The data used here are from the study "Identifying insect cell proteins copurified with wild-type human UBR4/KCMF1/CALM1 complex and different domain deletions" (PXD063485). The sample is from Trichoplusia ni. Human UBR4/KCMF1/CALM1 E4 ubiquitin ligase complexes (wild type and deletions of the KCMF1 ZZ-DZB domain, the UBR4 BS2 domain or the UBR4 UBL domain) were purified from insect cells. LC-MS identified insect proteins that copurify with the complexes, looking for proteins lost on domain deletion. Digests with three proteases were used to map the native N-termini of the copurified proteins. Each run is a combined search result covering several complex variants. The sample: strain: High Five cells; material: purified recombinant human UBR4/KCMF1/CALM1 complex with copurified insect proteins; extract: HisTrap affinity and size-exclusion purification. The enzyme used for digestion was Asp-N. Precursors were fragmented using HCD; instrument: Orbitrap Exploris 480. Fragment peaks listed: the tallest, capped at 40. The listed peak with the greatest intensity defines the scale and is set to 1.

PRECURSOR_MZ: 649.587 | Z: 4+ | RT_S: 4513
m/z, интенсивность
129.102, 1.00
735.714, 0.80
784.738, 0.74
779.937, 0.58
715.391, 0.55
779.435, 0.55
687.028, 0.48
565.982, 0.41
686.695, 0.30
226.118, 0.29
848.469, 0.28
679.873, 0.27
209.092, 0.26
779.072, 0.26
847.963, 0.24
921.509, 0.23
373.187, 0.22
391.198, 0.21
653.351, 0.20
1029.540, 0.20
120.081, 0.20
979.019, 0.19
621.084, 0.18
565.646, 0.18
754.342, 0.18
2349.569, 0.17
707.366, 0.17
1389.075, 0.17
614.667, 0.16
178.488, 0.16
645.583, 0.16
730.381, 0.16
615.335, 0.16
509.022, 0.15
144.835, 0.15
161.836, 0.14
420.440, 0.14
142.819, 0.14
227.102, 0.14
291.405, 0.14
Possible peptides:
1) DKFFTDFHKAQQMRLQLSRGAA, 0.90
Modifications: none
Calculated monoisotopic mass: 2594.3176 Da
Matched intensity: 62%
Bonds covered: 9 of 21
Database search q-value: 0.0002
Protein match: CCR4-NOT transcription complex subunit 4 (LOC113498099, A0A7E5VZN5)
Taxon: Trichoplusia ni
Neutral mass: 2594.319 Da
Order not fixed by the main ion series: D1-K2, Q11-A22
Annotated peaks: 120.081 (immonium F), 226.118 (b2-H2O), 227.102 (b2-NH3), 373.187 (b3-H2O), 391.198 (b3), 565.646 (y15+++), 614.667 (y16+++), 679.873 (y12++), 686.695 (y18+++), 687.028 (y18+++ isotope), 715.391 (y13++), 735.714 (y19+++), 754.342 (b6), 779.435 (y14++), 779.937 (y14++ isotope), 784.738 (y20+++), 847.963 (y15++), 848.469 (y15++ isotope), 921.509 (y16++), 979.019 (y17++), 1029.540 (y18++)